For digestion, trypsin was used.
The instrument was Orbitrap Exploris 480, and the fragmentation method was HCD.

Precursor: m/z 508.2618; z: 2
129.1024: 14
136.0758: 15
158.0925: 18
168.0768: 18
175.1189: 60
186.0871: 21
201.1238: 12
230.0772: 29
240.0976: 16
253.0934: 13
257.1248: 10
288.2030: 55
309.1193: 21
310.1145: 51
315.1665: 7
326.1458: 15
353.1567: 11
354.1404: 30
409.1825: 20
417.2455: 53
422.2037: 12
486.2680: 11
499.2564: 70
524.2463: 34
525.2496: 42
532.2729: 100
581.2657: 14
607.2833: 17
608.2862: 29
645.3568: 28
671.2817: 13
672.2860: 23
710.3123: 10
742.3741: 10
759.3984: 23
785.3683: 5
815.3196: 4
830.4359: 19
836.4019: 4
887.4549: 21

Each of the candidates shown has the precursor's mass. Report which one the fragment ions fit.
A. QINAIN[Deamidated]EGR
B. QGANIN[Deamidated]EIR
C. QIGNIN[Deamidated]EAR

B fits best. The b and y ion matches total 2 for A, 10 for B and 2 for C.

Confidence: 99%
Peak identities:
- a2+, 158.0925
- b2-H2O+, 168.0768
- y1+, 175.1189
- b2+, 186.0871
- b3-NH3+, 240.0976
- b3+, 257.1248
- y2+, 288.2030
- b4-H2O+, 353.1567
- b4-NH3+, 354.1404
- y3+, 417.2455
- p-H2O++, 499.2564
- y4+, 532.2729
- b6-H2O+, 581.2657
- y5+, 645.3568
- b7-H2O+, 710.3123
- y6-NH3+, 742.3741
- y6+, 759.3984
- y7+, 830.4359
- y8+, 887.4549